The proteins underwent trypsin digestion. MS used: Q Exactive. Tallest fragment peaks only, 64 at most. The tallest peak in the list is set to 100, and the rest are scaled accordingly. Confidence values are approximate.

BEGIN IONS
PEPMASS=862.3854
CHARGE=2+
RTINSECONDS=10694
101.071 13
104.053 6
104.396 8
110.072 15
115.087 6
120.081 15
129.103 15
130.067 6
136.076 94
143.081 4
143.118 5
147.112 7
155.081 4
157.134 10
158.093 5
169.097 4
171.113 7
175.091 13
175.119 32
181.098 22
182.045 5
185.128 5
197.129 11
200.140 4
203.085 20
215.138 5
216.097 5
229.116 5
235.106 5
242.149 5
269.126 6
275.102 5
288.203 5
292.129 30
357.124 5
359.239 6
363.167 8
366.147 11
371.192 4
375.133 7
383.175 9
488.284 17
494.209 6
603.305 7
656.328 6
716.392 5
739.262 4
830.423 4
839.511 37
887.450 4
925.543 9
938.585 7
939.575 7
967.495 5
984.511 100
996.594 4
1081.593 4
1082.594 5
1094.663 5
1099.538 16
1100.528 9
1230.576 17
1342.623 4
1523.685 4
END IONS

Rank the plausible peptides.
MAYQMDPGNIDEALR [high, 90%]

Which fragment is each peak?
101.071 -> imm(Q), 104.053 -> imm(M), 136.076 -> imm(Y), 155.081 -> internal PG, 157.134 -> internal AL-CO, 158.093 -> y1-NH3, 175.091 -> a2, 175.119 -> y1, 185.128 -> internal AL, 203.085 -> b2, 229.116 -> internal ID, 235.106 -> internal AY, 269.126 -> internal PGN, 288.203 -> y2, 292.129 -> internal YQ, 359.239 -> y3, 363.167 -> internal AYQ, 366.147 -> b3, 375.133 -> internal QMD, 488.284 -> y4, 494.209 -> b4, 603.305 -> y5, 716.392 -> y6, 887.450 -> y8, 967.495 -> y9-NH3, 984.511 -> y9, 1099.538 -> y10, 1230.576 -> y11

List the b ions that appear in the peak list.
b2, b3 and b4.